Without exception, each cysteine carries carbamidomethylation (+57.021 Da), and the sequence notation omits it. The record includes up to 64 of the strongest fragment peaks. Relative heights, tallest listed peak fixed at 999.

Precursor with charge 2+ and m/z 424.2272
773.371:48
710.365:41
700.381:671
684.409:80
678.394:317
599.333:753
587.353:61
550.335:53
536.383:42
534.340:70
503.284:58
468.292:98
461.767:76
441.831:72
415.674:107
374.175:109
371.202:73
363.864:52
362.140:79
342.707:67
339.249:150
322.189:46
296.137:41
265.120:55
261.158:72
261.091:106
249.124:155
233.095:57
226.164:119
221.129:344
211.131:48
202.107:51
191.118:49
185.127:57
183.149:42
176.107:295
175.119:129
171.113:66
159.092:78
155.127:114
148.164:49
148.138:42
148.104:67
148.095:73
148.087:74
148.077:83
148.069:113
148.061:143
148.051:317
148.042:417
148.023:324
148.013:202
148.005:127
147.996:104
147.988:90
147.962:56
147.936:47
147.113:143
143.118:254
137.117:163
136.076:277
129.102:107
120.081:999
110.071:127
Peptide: FTMELAK[+8.0142]
ID confidence: 99%
Modifications: a heavy SILAC label on K7 | Precursor error: -0.3 ppm | Explained intensity: 40% | Backbone bonds with an ion: 6 of 6 | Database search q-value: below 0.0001 | Measured neutral mass: 846.440 Da | Stretches of unproven order: none
Assignments:
m/z 120.08: imm(F)
m/z 599.33: y5
m/z 700.38: y6
m/z 221.13: a2
m/z 137.12: y1-H2O
m/z 249.12: b2
m/z 339.25: y3
m/z 226.16: y2
m/z 155.13: y1
m/z 374.18: MEL internal
m/z 468.29: y4
m/z 362.14: TME internal

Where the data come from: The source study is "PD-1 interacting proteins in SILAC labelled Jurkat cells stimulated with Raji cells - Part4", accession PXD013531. The sample under study is from Homo sapiens. Sample details: strain: Jurkat T cells with heavy-labelled Raji B cells; material: PD-1-OST affinity-purified complexes from cell lysate; extract: Strep-Tactin affinity purification. Protease: trypsin. Run on Orbitrap Fusion Lumos. Fragment m/z values are singly charged equivalents where a charge could be assigned, and as recorded otherwise.